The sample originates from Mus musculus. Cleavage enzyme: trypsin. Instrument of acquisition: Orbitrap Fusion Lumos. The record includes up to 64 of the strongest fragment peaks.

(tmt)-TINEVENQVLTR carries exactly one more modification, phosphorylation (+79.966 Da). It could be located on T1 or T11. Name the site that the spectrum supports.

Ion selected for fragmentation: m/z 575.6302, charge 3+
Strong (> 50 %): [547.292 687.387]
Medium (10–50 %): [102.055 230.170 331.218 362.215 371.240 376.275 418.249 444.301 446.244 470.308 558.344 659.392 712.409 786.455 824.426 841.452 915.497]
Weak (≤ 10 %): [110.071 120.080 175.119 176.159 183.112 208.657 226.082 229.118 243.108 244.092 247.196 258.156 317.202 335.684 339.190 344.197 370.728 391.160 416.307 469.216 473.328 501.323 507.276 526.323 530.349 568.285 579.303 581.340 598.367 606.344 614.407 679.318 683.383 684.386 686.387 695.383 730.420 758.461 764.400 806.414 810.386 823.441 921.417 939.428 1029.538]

Answer: T11 ((tmt)-TINEVENQVLT(ph)R). The observation of b3 at 558.344, b4 at 687.387 and b5 at 786.455 is consistent with T11 and inconsistent with T1.

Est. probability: 99%
Fragment ions: y1 (175.119) | y3 (469.216) | y4 (568.285) | y6 (810.386) | y7 (939.428) | b1 (331.218) | b2 (444.301) | b3 (558.344) | b4 (687.387) | b5 (786.455) | b6 (915.497) | b7 (1029.538) | y2-98 (258.156) | y3-98 (371.240) | y4-98 (470.308) | y5-98 (598.367) | y5-17 (679.318) | y6-98 (712.409) | y7-98 (841.452) | y7-18 (921.417) | a2 (416.307) | a3 (530.349) | a4 (659.392) | a5 (758.461) | NE-18 internal (226.082) | EV internal (229.118) | NQ internal (243.108) | NE internal (244.092) | E immonium (102.055) | whole tag (230.170)